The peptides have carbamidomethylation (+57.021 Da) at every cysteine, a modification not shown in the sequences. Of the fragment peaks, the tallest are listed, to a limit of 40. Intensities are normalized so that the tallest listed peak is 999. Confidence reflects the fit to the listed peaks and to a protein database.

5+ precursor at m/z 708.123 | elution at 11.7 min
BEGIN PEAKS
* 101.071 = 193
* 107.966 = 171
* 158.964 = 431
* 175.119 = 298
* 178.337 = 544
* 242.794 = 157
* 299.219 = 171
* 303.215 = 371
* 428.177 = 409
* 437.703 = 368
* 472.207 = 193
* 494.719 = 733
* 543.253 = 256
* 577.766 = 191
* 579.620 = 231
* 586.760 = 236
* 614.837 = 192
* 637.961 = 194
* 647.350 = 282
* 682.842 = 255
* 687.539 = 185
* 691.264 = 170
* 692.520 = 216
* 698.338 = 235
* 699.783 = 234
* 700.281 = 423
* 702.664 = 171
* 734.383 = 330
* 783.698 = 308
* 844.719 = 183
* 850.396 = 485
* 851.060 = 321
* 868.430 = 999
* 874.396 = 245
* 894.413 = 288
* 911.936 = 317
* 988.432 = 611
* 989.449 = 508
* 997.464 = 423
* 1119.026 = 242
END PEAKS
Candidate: GGQAHHGTQNPSQDQGNSPSGKGLSSQCSNTEKR, probability 0.90
Modified residues: only the fixed ones
Matched intensity: 59%
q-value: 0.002
Source protein: Semenogelin-2 (SEMG2, Q02383)
Location: 132-165
Taxon: Homo sapiens
Neutral mass: 3535.579 Da
Order not shown by the fragments: G1-Q9, D14-Q15, G16-N17, P19-Q27, N30-E32
Peak assignments: y16^2 (868.430), b10^2 (494.719), b10 (988.432), y24^3 (850.396), y19^2 (997.464), int(PSQD) (428.177), y2 (303.215), b9^2 (437.703), y6 (734.383), y17^2 (911.936), y1 (175.119), y7 (894.413), y5 (647.350), b11^2 (543.253), b9 (874.396), y21^2 (1119.026), b12^2 (586.760), b14-NH3^2 (699.783), imm(Q) (101.071), b12-H2O^2 (577.766)

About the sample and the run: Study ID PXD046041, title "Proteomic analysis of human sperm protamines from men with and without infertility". Taxon: Homo sapiens. Recorded for this sample: material: sperm; extract: acid-extracted protamines, gel bands of protamine 1 and 2. Peptides were produced with trypsin as the protease. Acquisition was done on Orbitrap Fusion Lumos.